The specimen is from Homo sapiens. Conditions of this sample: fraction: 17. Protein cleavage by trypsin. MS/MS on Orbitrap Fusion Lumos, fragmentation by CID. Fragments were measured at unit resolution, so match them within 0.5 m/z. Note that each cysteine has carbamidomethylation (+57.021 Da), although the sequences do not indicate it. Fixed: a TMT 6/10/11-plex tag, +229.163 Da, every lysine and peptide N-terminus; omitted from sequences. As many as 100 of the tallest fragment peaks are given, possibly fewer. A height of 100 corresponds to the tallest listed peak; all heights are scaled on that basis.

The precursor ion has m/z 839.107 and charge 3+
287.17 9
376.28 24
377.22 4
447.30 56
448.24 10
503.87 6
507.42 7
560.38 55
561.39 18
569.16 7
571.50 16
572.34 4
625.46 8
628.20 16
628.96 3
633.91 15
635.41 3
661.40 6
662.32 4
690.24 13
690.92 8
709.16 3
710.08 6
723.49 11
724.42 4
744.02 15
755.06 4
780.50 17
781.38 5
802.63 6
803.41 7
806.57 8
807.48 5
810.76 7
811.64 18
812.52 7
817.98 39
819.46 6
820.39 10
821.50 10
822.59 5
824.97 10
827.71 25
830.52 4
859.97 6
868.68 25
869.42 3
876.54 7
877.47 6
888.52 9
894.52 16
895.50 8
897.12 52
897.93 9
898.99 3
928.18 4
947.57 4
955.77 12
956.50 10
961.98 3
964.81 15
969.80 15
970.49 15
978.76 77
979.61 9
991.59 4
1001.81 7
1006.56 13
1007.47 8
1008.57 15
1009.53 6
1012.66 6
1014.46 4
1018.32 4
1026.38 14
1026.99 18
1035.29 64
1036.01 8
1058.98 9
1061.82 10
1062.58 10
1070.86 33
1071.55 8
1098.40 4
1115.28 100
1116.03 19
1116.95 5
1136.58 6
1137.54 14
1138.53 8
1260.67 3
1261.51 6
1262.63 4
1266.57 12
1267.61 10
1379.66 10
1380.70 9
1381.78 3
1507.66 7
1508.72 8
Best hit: LYEANWMELQNNGYIAK
Confidence: 99%
Modified residues: only the fixed ones
Elemental formula: C109[13C]8H177N25[15N]2O32S
Share of listed intensity explained: 53%
Bond coverage: 13 of 16
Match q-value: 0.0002
Precursor neutral mass: 2514.299 Da
Assigned peaks: 376.28 is y1+; 377.22 is y1+ 13C; 447.30 is y2+; 448.24 is y2+ 13C; 560.38 is y3+; 561.39 is y3+ 13C; 625.46 is y9++; 633.91 is b8++; 635.41 is b3+; 690.24 is b9++ or y10++; 723.49 is y4+; 724.42 is y4+ 13C; 780.50 is y5+; 781.38 is y5+ 13C; 803.41 is b5-NH3+; 811.64 is b11++; 820.39 is b5+; 868.68 is b12++; 876.54 is y6-H2O+; 894.52 is y6+; 895.50 is y6+ 13C; 897.12 is b13++; 978.76 is b14++; 991.59 is y7-NH3+; 1006.56 is b6+; 1007.47 is b6+ 13C; 1008.57 is y7+; 1009.53 is y7+ 13C; 1035.29 is b15++; 1070.86 is b16++; 1136.58 is y8+; 1137.54 is b7+; 1138.53 is b7+ 13C; 1266.57 is b8+; 1267.61 is b8+ 13C; 1379.66 is b9+; 1380.70 is b9+ 13C; 1507.66 is b10+; 1508.72 is b10+ 13C